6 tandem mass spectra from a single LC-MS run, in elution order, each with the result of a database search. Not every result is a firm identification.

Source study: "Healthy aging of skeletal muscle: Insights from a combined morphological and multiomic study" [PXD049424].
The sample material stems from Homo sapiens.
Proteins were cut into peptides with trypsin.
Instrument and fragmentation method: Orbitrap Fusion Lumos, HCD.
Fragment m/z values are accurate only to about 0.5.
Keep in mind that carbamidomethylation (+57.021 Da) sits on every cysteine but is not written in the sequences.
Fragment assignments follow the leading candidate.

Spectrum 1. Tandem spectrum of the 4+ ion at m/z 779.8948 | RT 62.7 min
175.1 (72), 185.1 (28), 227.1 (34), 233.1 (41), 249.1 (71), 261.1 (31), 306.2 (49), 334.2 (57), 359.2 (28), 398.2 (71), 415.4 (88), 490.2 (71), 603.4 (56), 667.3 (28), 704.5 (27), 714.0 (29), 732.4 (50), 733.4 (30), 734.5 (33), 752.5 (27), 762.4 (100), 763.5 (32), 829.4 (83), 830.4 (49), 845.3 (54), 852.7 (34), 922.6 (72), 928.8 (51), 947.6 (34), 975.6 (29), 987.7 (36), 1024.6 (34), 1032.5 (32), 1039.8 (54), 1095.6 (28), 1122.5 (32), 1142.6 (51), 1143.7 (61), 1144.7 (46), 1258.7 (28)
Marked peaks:
175.1  y1
359.2  y3
490.2  y4
603.4  y5
732.4  y6
829.4  y7
415.4  y7++
1142.6  y10
762.4  y13++
1122.5  b9
987.7  b16++
667.3  b11-H2O++
249.1  a2
733.4  y6 13C
830.4  y7 13C
Sequence: LYTEAWDKDKTQIHIMPDTPEIMLAR with an M+1 precursor
Confidence: fair
Could also be: LYTEAWDKDKTQ(deam)IHIMPDTPEIMLAR (speculative)
A deamidated peptide is hard to tell from a heavier isotope of the unmodified one.

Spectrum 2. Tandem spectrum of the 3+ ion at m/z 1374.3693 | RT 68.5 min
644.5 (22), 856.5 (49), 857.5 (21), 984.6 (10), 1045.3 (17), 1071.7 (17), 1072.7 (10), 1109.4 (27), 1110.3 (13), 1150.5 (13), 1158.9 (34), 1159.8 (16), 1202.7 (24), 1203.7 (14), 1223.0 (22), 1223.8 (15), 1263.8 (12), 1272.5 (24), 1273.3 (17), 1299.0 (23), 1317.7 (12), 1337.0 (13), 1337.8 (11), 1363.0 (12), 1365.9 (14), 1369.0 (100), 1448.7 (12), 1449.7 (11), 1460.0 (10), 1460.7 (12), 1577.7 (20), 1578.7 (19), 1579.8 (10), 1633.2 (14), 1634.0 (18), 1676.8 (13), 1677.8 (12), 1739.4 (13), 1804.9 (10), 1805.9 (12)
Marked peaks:
644.5  y6
856.5  y8
984.6  y9
1071.7  y10
1202.7  y11
1317.7  y12
1448.7  y13
1577.7  y14
1676.8  y15
1804.9  y16
1045.3  b17++
1109.4  b18++
1158.9  b19++
1223.0  b20++
1337.0  b22++
1460.0  b24++
1633.2  b27++
1272.5  b21++ or b33-H2O+++
857.5  y8 13C
1072.7  y10 13C
1203.7  y11 13C
1449.7  y13 13C
1578.7  y14 13C
1677.8  y15 13C
Sequence: KVHEEEIRELQAQLQEQQVQVEMDMSKPDLTAALR with an M+1 precursor
Confidence: speculative
Could also be: KVHEEEIRELQAQLQ(deam)EQQVQVEMDMSKPDLTAALR (speculative); KVHEEEIRELQAQ(deam)LQEQQVQVEMDMSKPDLTAALR (speculative); KVHEEEIRELQAQLQEQ(deam)QVQVEMDMSKPDLTAALR (speculative)

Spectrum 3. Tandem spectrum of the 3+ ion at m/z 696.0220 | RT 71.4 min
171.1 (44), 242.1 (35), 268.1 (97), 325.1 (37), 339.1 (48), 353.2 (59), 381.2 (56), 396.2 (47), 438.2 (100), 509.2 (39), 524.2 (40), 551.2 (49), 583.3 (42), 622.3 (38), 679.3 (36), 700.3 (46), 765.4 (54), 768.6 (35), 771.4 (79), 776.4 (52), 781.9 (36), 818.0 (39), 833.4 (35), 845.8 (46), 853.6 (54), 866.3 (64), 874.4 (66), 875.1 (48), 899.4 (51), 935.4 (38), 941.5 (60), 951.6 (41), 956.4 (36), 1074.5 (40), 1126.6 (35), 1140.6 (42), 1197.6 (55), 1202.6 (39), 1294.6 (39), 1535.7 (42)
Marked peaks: none
Sequence: no reliable match

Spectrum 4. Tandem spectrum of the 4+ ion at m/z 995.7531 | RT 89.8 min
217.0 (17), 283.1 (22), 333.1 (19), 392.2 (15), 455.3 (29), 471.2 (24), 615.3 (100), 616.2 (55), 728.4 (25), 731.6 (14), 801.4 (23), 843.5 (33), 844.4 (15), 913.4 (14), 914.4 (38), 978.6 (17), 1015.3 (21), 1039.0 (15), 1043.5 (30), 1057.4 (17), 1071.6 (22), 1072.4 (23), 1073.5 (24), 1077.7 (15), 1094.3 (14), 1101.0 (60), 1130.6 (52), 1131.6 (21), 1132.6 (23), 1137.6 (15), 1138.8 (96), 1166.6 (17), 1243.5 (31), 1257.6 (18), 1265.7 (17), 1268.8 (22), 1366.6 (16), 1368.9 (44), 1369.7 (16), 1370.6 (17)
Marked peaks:
333.1  y2
615.3  y5
728.4  y6
843.5  y7
914.4  y8
1043.5  y9
1130.6  y10
1243.5  y11
1057.4  y28+++
1132.6  y30+++
471.2  b4
1166.6  b10
1265.7  b11
1366.6  b12
1015.3  b17++
1094.3  b19++
1137.6  b20++
1268.8  b22++
1368.9  b24++
844.4  y7 13C
1131.6  y10 13C
Sequence: EVELLKPIEDVTIYEKESASFDAEISEADIPGQWK with an M+1 precursor
Confidence: firm

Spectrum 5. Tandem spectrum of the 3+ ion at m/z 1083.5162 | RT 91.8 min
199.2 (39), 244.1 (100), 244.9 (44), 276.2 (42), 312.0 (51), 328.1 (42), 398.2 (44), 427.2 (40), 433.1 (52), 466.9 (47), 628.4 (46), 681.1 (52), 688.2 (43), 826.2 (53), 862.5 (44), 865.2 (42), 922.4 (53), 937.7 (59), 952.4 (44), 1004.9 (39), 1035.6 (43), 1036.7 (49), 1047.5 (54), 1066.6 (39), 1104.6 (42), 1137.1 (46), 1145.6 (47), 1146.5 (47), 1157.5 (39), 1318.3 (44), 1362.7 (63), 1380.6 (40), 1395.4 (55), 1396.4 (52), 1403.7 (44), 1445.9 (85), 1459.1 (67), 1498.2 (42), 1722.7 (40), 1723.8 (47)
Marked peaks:
1047.5  y10
1104.6  y11
1722.7  y16
244.1  b2
1157.5  b20++
1380.6  b25++
398.2  b4-H2O
952.4  b8-H2O
1723.8  y16 13C
Sequence: DQATYEDFVEGLRVFDKEGNGTVMGAELR with an M+2 precursor
Confidence: tentative

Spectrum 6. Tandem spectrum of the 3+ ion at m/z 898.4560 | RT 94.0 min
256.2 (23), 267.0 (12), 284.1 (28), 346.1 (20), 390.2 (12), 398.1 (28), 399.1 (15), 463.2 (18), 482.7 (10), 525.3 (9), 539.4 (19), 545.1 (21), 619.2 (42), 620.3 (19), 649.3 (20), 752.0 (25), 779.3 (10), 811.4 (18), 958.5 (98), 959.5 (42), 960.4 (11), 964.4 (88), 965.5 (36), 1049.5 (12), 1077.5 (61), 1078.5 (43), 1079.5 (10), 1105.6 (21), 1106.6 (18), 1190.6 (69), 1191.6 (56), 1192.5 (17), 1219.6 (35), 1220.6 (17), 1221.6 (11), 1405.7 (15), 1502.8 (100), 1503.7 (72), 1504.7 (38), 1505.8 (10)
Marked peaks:
390.2  y3
649.3  y5
958.5  y8
1105.6  y9
1219.6  y10
1405.7  y11
1502.8  y12
752.0  y12++
267.0  b2
463.2  b4
619.2  b6
779.3  b7
964.4  b9
482.7  b9++
1077.5  b10
539.4  b10++
1190.6  b11
346.1  b3-H2O
1049.5  a10
620.3  b6 13C
959.5  y8 13C
965.5  b9 13C
1078.5  b10 13C
1106.6  y9 13C
1191.6  b11 13C
1220.6  y10 13C
1503.7  y12 13C
Sequence: HEPVGVCGQIIPWNFPLVMQGWK with an M+1 precursor
Confidence: good